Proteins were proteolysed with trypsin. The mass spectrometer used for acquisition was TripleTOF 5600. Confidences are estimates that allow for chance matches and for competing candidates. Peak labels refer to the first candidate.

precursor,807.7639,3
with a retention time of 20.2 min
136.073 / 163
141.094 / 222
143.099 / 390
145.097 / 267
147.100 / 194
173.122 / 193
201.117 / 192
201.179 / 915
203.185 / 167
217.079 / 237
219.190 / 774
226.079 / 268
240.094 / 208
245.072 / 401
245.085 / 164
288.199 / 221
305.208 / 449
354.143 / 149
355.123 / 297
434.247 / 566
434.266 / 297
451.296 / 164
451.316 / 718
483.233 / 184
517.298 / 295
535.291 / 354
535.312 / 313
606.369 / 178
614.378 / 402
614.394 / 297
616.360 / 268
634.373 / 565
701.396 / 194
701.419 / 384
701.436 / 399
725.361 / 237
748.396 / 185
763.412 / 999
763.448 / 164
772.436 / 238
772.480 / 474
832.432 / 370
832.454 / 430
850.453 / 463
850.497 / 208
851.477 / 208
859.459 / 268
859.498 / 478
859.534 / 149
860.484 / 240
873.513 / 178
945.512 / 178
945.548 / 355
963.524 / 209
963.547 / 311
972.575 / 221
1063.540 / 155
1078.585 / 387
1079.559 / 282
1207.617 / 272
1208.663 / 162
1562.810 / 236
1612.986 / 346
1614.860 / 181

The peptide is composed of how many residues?
Residues: 16.

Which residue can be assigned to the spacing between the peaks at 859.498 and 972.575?
Delta = 113.077; match: leucine or isoleucine (L/I) (residue mass 113.084).

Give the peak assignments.
y1 451.316; y2 614.378; y3 701.419; y4 772.436; y5 859.498; y6 972.575; b1 434.247; b2 535.312; b3 634.373; b4 763.412; b5 850.453; b6 963.524; b8 1207.617; b11 1562.810; y7-NH3 2+ 535.291; b2-H2O 517.298; b3-H2O 616.360; b5-H2O 832.432; b6-H2O 945.512; a3 606.369; imm(Y) 136.073

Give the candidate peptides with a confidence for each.
1) [+304.2054]-ETVESIDEQNLSASYK[+304.2054] [confident, 99%]

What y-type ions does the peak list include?
y1, y2, y3, y4, y5 and y6.

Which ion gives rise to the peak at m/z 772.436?
The peak at m/z 772.436 belongs to y4, i.e. the last 4 residues (ASYK), charge 1+.